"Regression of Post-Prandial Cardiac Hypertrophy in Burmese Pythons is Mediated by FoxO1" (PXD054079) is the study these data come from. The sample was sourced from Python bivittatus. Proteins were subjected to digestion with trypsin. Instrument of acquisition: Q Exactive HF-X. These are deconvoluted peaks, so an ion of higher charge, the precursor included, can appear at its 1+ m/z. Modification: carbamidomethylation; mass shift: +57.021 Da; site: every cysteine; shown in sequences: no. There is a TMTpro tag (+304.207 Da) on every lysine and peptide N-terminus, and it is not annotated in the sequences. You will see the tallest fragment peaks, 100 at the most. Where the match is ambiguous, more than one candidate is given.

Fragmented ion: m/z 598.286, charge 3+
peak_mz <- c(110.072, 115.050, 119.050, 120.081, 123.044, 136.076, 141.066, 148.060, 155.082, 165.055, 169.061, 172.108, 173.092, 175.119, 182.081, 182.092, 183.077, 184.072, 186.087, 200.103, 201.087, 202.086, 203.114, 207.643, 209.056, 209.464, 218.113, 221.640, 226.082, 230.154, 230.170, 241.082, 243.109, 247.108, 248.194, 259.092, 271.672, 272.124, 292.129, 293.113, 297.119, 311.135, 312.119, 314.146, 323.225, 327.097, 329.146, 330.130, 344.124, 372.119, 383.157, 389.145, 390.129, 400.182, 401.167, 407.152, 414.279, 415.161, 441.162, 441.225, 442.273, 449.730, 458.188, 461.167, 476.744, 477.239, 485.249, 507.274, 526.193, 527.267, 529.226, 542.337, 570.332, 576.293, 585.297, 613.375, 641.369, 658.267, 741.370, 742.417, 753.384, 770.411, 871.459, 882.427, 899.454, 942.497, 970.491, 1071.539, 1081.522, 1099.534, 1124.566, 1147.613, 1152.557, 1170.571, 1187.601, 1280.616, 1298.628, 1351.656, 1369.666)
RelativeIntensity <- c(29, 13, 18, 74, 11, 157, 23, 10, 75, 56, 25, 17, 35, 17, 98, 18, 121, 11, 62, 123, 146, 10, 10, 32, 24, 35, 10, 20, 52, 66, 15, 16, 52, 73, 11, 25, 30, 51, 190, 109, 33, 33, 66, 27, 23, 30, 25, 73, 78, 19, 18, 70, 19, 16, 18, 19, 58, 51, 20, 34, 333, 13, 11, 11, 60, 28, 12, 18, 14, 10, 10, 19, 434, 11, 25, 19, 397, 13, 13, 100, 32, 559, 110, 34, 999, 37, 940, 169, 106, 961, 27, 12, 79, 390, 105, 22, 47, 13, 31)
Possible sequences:
* HQAEEAEAQANQY (prob. 0.99)
Calculated mass: 1791.8348 Da
Share of listed intensity explained: 85%
Cleavages seen: 11 of 12
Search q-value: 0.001
Protein: Myosin heavy chain, cardiac muscle isoform isoform X3 (LOC103050634, A0A9F2QWV4)
Residues: 1970-1982
Organism: Python bivittatus
Measured neutral mass: 1791.836 Da
Cleavage: one end was not made by the enzyme
Residues whose order the peaks leave open: N11-Q12
Fragment ions:
ion	m/z
y1	182.081
b1	442.273
b1++	221.640
b2	570.332
b3	641.369
b4	770.411
b5	899.454
b6	970.491
b7	1099.534
b8	1170.571
b9	1298.628
b10	1369.666
y2-H2O	292.129
y2-NH3	293.113
y3-NH3	407.152
b4-NH3	753.384
b5-NH3	882.427
b5-H2O++	441.225
b6-H2O++	476.744
b6-NH3++	477.239
b7-H2O	1081.522
b8-H2O	1152.557
b9-H2O	1280.616
b10-H2O	1351.656
a1	414.279
a2	542.337
a3	613.375
a4	742.417
a5	871.459
a6	942.497
a7	1071.539
internal-QA-CO	172.108
internal-AE-CO	173.092
internal-AE-H2O	183.077
internal-AN	186.087
internal-QA	200.103
internal-AE	201.087
internal-EE-H2O	241.082
internal-NQ	243.109
internal-EE	259.092
internal-AEA	272.124
internal-QAE-H2O	311.135
internal-AEE-H2O	312.119
internal-QAN	314.146
internal-QAE	329.146
internal-AEE	330.130
internal-AEAQ	400.182
internal-AEEA	401.167
internal-QAEE	458.188
immonium H	110.072
immonium Y	136.076